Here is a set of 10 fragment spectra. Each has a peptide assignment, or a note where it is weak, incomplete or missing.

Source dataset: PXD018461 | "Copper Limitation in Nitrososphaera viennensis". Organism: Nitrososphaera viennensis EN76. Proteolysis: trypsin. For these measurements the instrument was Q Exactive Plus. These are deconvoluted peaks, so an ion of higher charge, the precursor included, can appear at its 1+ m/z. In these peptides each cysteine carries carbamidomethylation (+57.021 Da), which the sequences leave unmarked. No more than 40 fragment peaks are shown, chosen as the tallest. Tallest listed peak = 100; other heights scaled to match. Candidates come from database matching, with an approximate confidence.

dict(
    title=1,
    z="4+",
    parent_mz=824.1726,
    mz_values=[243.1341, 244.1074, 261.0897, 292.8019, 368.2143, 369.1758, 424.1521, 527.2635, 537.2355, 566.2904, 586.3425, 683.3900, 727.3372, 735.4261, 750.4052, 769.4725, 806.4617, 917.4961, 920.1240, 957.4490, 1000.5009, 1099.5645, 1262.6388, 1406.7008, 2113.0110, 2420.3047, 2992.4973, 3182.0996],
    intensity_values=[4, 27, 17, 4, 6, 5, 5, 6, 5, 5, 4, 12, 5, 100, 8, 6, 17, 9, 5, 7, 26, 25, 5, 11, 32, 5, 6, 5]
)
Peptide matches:
1) MEYLVMLPGPTNVPNRVM[Oxidation]NAMLAPVINHR (20%)
2) MEYLVM[Oxidation]LPGPTNVPNRVMNAMLAPVINHR (20%)
3) MEYLVMLPGPTNVPNRVMNAM[Oxidation]LAPVINHR (20%)
Same sequence; the site is what is uncertain.
Fragment matches (top candidate): 261.0897 is b2, 368.2143 is y6++, 424.1521 is b3, 537.2355 is b4, 566.2904 is int PGPTNV, 735.4261 is y6, 806.4617 is y7

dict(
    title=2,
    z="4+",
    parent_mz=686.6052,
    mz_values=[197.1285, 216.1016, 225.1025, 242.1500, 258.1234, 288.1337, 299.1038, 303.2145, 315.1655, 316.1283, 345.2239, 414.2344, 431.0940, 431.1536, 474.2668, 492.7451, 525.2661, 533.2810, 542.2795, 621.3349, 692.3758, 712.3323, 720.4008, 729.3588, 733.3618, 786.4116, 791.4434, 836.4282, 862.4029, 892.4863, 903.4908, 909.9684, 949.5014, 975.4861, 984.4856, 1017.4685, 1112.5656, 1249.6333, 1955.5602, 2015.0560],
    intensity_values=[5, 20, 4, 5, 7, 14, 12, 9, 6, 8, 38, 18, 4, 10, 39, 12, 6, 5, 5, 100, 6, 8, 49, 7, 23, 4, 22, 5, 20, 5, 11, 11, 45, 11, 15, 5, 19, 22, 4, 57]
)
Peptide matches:
1) WEDAKVPVFTHALHYGTAVFEGIR (99%)
PTMs: none
Precursor mass error: -0.0 ppm
Backbone bonds with an ion: 14 of 23
Fragment matches: 197.1285 is int VP, 288.1337 is a2, 315.1655 is int DAK, 316.1283 is b2, 345.2239 is y3, 414.2344 is int DAKV, 431.1536 is b3, 474.2668 is y4, 621.3349 is y5, 712.3323 is b6-NH3, 720.4008 is y6, 729.3588 is b6, 791.4434 is y7, 836.4282 is y15++, 892.4863 is y8, 909.9684 is y16++, 949.5014 is y9, 1112.5656 is y10, 1249.6333 is y11, 2015.0560 is y18

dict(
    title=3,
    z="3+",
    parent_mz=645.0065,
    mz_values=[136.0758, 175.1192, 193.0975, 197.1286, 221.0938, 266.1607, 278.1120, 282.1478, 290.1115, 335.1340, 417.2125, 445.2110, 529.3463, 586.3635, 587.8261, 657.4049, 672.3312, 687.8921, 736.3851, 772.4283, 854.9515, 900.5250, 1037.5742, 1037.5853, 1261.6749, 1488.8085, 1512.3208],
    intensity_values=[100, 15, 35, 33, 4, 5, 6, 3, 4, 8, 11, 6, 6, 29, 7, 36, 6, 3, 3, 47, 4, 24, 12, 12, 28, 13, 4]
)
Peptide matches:
1) [Gln->pyro-Glu]-QIGYNLSHHKDAGGAIIR (99%)
PTMs: cyclisation to pyroglutamate on the N-terminus
Precursor mass error: +0.6 ppm
Backbone bonds with an ion: 13 of 17
Fragment matches: 136.0758 is imm(Y), 175.1192 is y1, 193.0975 is int GY-CO, 197.1286 is a2, 221.0938 is int GY, 266.1607 is int HK, 278.1120 is int YN, 282.1478 is b3, 335.1340 is int GYN, 417.2125 is a4, 445.2110 is b4, 529.3463 is y5, 586.3635 is y6, 587.8261 is y11++, 657.4049 is y7, 672.3312 is b6, 687.8921 is y13++, 736.3851 is y14-NH3++, 772.4283 is y8, 854.9515 is y16++, 900.5250 is y9, 1037.5853 is y10, 1261.6749 is y12, 1488.8085 is y14

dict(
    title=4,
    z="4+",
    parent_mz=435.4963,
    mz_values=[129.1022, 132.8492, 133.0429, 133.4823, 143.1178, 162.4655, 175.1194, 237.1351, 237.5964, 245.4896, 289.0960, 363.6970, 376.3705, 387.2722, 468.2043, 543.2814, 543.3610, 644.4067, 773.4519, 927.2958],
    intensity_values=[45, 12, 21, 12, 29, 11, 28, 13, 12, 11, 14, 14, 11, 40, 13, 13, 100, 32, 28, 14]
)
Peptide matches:
1) VAGCLHVTKETGVLVR (90%)
PTMs: only the fixed ones
Precursor mass error: +0.1 ppm
Backbone bonds with an ion: 5 of 15
Fragment matches: 133.0429 is imm(C(cam)), 143.1178 is a2, 175.1194 is y1, 237.1351 is int HV, 289.0960 is int AGC, 387.2722 is y3, 468.2043 is int GCLH, 543.3610 is y5, 644.4067 is y6, 773.4519 is y7

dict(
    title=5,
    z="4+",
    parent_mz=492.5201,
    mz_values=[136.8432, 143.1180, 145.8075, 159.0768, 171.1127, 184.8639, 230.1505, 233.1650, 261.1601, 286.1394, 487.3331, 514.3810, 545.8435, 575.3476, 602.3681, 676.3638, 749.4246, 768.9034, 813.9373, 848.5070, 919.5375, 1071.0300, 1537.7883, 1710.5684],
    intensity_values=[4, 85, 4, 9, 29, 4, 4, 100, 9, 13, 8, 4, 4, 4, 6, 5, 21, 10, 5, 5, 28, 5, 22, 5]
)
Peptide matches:
1) FIGLDASDTKAVFDALRK (90%)
PTMs: none
Precursor mass error: -0.5 ppm
Backbone bonds with an ion: 7 of 17
Fragment matches: 143.1180 is int IG-CO, 159.0768 is int AS, 171.1127 is int IG, 230.1505 is int TK, 233.1650 is a2, 261.1601 is b2, 286.1394 is int GLD, 487.3331 is y4, 602.3681 is y5, 749.4246 is y6, 768.9034 is y14++, 848.5070 is y7, 919.5375 is y8

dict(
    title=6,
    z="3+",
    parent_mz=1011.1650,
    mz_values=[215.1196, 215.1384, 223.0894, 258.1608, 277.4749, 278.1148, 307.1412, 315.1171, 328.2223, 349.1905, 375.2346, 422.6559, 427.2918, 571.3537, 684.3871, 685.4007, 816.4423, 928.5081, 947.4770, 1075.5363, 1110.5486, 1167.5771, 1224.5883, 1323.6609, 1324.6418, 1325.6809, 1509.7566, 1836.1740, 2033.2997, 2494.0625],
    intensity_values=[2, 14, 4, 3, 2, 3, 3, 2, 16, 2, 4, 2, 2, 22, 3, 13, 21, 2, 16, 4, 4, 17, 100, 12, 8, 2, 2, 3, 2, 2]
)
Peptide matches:
1) TLIVEQNNYIGGGYWVGGYMMNPVTVR (99%)
PTMs: none
Precursor mass error: -0.0 ppm
Backbone bonds with an ion: 15 of 26
Fragment matches: 215.1384 is b2, 278.1148 is int NY, 328.2223 is b3, 375.2346 is y3, 427.2918 is b4, 571.3537 is y5, 684.3871 is b6, 685.4007 is y6, 816.4423 is y7, 947.4770 is y8, 1075.5363 is b9, 1110.5486 is y9, 1167.5771 is y10, 1224.5883 is y11, 1323.6609 is y12, 1509.7566 is y13

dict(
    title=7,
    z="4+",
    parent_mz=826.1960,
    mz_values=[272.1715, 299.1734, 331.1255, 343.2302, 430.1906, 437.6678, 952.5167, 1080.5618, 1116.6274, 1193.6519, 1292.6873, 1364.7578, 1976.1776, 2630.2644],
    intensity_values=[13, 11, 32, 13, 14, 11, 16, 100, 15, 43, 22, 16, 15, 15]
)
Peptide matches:
1) AGSDVAVLDDKNNSVIAVGIAVLGAGLMNRFSK (60%)
Fragment matches: 299.1734 is int LGAG, 331.1255 is b4, 430.1906 is b5, 952.5167 is y8, 1080.5618 is y10, 1193.6519 is y11

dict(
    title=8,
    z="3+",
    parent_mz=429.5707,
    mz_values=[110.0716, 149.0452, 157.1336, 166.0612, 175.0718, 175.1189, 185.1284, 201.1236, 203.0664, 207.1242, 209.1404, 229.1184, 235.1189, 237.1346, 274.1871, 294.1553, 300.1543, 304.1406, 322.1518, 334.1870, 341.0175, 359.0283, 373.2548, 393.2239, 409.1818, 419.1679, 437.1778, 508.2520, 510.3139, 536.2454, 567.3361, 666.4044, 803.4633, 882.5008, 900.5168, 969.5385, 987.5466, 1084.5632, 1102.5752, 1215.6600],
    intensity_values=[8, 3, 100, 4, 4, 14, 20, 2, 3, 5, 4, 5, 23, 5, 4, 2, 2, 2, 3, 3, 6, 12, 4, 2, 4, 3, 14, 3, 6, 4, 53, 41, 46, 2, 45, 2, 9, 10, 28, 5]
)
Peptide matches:
1) ALDSPHVGHVVR (99%)
PTMs: none
Precursor mass error: +0.9 ppm
Backbone bonds with an ion: 11 of 11
Fragment matches: 110.0716 is imm(H), 157.1336 is a2, 175.0718 is int DS-CO, 175.1189 is y1, 185.1284 is b2, 201.1236 is int LD-CO, 203.0664 is int DS, 207.1242 is int PH-CO, 209.1404 is int HV-CO, 229.1184 is int LD, 235.1189 is int PH, 237.1346 is int HV, 274.1871 is y2, 294.1553 is int HVG, 300.1543 is b3, 304.1406 is int SPH-H2O, 322.1518 is int SPH, 334.1870 is int PHV, 373.2548 is y3, 393.2239 is int VGHV, 437.1778 is int DSPH, 510.3139 is y4, 567.3361 is y5, 666.4044 is y6, 803.4633 is y7, 900.5168 is y8, 969.5385 is y9-H2O, 987.5466 is y9, 1084.5632 is y10-H2O, 1102.5752 is y10, 1215.6600 is y11

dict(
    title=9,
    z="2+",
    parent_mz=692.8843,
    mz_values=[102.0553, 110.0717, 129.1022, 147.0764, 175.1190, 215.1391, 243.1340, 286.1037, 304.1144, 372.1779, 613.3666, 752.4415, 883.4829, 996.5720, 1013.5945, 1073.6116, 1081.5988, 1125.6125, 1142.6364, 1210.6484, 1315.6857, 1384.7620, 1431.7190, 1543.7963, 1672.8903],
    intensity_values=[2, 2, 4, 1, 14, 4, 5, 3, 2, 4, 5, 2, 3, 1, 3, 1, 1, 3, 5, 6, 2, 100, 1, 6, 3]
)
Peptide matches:
1) LEELMRPIVER (99%)
PTMs: none
Precursor mass error: -0.3 ppm
Backbone bonds with an ion: 5 of 10
Fragment matches: 102.0553 is imm(E), 175.1190 is y1, 215.1391 is a2, 243.1340 is b2, 372.1779 is b3, 613.3666 is y5, 752.4415 is y6-NH3, 883.4829 is y7-NH3, 996.5720 is y8-NH3, 1013.5945 is y8, 1081.5988 is b9, 1125.6125 is y9-NH3, 1142.6364 is y9, 1210.6484 is b10, 1384.7620 is precursor

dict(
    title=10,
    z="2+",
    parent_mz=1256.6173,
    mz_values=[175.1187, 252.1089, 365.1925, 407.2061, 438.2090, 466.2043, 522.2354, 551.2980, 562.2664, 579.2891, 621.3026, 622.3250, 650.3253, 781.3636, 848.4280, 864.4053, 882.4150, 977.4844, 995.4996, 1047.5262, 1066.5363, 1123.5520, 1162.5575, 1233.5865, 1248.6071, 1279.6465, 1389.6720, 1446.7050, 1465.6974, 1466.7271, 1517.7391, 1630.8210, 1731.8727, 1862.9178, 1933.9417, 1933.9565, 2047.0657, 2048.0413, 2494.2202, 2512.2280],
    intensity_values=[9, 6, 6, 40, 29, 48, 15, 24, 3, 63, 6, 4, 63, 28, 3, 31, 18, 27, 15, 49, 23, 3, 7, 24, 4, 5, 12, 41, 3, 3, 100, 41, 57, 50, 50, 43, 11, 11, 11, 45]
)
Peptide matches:
1) VDNHLAMTIAGGVADAQNLVDTMR (99%)
PTMs: none
Precursor mass error: -0.4 ppm
Backbone bonds with an ion: 16 of 23
Fragment matches: 175.1187 is y1, 252.1089 is int NH, 365.1925 is int NHL, 407.2061 is y3, 438.2090 is a4, 466.2043 is b4, 522.2354 is y4, 562.2664 is b5-NH3, 579.2891 is b5, 621.3026 is y5, 650.3253 is b6, 781.3636 is b7, 848.4280 is y7, 864.4053 is b8-H2O, 882.4150 is b8, 977.4844 is b9-H2O, 995.4996 is b9, 1047.5262 is y9, 1066.5363 is b10, 1123.5520 is b11, 1162.5575 is y10, 1233.5865 is y11, 1279.6465 is b13, 1389.6720 is y13, 1446.7050 is y14, 1465.6974 is b15, 1517.7391 is y15, 1630.8210 is y16, 1731.8727 is y17, 1862.9178 is y18, 1933.9417 is y19, 2512.2280 is precursor